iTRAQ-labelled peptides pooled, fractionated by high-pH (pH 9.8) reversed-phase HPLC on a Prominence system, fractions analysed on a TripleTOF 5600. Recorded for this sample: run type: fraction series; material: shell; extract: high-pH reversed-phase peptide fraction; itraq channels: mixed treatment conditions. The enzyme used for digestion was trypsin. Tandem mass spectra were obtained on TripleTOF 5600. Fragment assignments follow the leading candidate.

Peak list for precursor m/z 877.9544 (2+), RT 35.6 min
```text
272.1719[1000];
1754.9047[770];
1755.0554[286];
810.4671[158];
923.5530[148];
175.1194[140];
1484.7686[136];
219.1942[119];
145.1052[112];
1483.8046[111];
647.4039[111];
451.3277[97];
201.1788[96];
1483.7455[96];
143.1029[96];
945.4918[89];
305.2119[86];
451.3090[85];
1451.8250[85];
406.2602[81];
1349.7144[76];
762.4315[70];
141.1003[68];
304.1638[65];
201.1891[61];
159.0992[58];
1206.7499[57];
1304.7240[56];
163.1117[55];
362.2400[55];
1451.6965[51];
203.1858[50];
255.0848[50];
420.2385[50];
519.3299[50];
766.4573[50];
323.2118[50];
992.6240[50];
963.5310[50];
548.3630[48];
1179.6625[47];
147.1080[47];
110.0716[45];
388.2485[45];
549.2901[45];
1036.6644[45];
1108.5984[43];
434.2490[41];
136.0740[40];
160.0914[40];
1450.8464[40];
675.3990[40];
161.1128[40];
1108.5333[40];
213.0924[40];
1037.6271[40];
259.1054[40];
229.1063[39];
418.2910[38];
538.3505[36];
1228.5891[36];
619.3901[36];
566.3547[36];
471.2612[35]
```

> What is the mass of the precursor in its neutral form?
It comes to 1753.894 Da, via (m/z − 1.00728) × 2.

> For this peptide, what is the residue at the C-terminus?
R (arginine).

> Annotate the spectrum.
y1 +R: 175.1194
y2 +P: 272.1719
y9: 945.4918
y10 +Y: 1108.5333
y12 +IQ: 1349.7144
b1 +[iTRAQ8plex]-T: 406.2602
b2 +I: 519.3299
b3 +Q: 647.4039
b4 +Y: 810.4671
b5 +L: 923.5530
b6 +I: 1036.6644
b11: 1483.8046
a3: 619.3901
immonium Y: 136.0740
whole tag: 305.2119

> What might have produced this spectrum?
[iTRAQ8plex]-TIQYLIGSGMDPR (0.99)